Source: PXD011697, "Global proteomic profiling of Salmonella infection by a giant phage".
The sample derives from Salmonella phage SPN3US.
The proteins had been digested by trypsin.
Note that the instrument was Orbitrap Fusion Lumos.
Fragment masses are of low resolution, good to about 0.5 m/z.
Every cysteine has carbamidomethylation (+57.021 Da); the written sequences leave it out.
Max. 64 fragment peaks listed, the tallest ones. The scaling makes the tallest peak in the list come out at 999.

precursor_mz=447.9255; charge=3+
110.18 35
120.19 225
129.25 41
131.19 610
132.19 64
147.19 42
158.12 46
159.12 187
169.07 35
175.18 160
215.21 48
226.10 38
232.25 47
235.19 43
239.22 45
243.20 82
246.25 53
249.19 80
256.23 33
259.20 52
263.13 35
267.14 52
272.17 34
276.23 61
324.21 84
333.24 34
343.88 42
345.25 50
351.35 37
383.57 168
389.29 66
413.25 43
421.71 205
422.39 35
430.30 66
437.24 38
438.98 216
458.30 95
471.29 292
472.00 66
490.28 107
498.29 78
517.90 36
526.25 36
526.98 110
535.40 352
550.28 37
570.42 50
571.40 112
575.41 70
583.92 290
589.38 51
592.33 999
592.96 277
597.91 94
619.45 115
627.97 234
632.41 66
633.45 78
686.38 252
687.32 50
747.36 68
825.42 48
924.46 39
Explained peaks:
m/z 175.18: y1 +R
m/z 276.23: y2 +T
m/z 389.29: y3 +L
m/z 490.28: y4 +T
m/z 589.38: y5 +V
m/z 686.38: y6 +P
m/z 343.88: y6++
m/z 421.71: y7++ +R
m/z 471.29: y8++ +V
m/z 535.40: y9++ +Q
m/z 592.33: y10++ +N
m/z 627.97: y11++ +A
m/z 159.12: b2 +SA
m/z 158.12: y1-NH3
m/z 259.20: y2-NH3
m/z 571.40: y5-H2O
m/z 131.19: a2
m/z 687.32: y6 isotope
Putative peptide: SANQVRPVTLTR, 0.99
Modifications: none | Error: +1.7 ppm | Matched intensity: 53% | Cleavages seen: 11 of 11 | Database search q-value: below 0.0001 | Order not shown by the fragments: none